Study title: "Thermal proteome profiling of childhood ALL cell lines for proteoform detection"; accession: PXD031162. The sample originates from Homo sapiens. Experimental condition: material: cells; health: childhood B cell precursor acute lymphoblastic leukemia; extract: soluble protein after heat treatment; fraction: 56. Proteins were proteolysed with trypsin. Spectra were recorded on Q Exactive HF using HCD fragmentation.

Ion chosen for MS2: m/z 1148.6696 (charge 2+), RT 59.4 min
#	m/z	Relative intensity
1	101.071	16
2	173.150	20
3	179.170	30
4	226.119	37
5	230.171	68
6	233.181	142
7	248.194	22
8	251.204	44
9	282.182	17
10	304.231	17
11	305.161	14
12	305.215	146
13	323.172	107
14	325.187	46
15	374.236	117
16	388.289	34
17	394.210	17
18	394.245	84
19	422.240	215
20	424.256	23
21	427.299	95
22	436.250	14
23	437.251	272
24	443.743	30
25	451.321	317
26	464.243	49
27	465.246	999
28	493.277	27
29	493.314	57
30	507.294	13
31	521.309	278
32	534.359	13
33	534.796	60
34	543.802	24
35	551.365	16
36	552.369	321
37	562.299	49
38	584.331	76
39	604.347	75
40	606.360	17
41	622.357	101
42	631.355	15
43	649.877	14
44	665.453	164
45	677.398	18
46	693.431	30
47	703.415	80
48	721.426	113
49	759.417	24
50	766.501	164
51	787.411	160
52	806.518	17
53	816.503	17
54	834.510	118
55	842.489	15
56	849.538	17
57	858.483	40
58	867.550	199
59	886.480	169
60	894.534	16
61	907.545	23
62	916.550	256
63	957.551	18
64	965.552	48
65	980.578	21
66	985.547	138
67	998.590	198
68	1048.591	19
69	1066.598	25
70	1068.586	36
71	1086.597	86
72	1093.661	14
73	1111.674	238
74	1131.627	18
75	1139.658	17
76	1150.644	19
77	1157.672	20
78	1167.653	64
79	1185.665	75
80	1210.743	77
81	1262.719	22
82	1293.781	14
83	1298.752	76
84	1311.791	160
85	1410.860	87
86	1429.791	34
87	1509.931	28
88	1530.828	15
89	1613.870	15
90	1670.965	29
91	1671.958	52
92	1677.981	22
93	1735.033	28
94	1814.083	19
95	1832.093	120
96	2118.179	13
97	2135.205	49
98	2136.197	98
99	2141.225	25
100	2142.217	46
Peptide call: (+304.21)-C(+57.02)PPQVVTVLMTTLTK(+304.21)
Match confidence: confident, 99%
Lower-ranked matches: none close
Modified residues: a TMTpro tag on the N-terminus, carbamidomethylation on C1 and a TMTpro tag on K15
Molecular formula: C90[13C]14H180N20[15N]4O28S2
Calculated mass: 2295.3191 Da
Precursor mass error: +2.4 ppm
Bonds covered: 13 of 14
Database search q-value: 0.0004
Stretches of unproven order: P3-Q4
Labelled peaks: b1 = 465.246 | y2 = 552.369 | y1 = 451.321 | int PPQVV = 521.309 | a1 = 437.251 | y14++ = 916.550 | y7 = 1111.674 | int PPQV = 422.240 | y5 = 867.550 | y6 = 998.590 | b5 = 886.480 | y4 = 766.501 | y3 = 665.453 | b4 = 787.411 | y9 = 1311.791 | intact tag = 305.215 | b6 = 985.547 | y14 = 1832.093 | int PPQ = 323.172 | int PPQVVT = 622.357 | y10 = 1410.860 | b7 = 1086.597 | y8 = 1210.743 | b9 = 1298.752 | b8 = 1185.665 | b8-H2O = 1167.653 | b2 = 562.299 | int PQV = 325.187 | a5 = 858.483 | int PQ = 226.119 | b7-H2O = 1068.586 | b10 = 1429.791 | y11 = 1509.931 | y13 = 1735.033 | a4 = 759.417 | int PQVV = 424.256 | y14-H2O++ = 907.545 | y6-H2O = 980.578 | a8 = 1157.672 | y14-H2O = 1814.083 | a6 = 957.551 | y5-H2O = 849.538 | prec-H2O++ = 1139.658 | Imm-Q = 101.071 | a3 = 631.355 | b12-H2O = 1613.870 | b11 = 1530.828 | y9-H2O = 1293.781 | y7-H2O = 1093.661 | y2-H2O = 534.359